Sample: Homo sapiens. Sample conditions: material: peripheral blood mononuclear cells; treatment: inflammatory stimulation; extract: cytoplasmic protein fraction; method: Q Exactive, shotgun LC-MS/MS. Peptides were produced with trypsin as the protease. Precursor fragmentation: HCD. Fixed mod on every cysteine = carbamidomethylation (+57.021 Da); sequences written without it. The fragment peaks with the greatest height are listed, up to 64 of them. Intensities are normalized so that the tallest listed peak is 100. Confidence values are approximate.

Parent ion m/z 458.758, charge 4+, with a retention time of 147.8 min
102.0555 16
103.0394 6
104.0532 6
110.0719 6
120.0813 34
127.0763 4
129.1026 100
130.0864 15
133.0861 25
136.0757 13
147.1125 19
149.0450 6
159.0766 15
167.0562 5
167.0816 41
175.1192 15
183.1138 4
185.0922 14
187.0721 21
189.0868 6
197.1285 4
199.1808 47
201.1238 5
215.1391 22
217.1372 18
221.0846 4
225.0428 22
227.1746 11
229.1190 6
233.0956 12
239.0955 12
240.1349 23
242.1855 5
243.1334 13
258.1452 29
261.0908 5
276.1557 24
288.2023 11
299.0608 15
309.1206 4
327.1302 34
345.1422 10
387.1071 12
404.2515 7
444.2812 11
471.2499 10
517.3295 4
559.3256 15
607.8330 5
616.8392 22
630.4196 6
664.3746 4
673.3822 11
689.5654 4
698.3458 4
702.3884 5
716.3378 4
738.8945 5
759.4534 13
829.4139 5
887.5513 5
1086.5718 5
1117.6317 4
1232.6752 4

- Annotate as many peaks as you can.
  147.1125 y1 +K; 276.1557 y2 +E; 404.2515 y3 +K; 517.3295 y4 +L; 630.4196 y5 +L; 759.4534 y6 +E; 887.5513 y7 +K; 444.2812 y7²⁺; 1117.6317 y9 +TE; 559.3256 y9²⁺; 1232.6752 y10 +D; 616.8392 y10²⁺; 673.3822 y11²⁺ +L; 738.8945 y12²⁺ +M; 227.1746 b2 +LL; 129.1026 y1-H2O; 130.0864 y1-NH3; 258.1452 y2-H2O; 607.8330 y10-H2O²⁺; 664.3746 y11-H2O²⁺; 199.1808 a2; 102.0555 E immonium; 104.0532 M immonium

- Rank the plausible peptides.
  * LLEMLDTEKELLKEK (firm)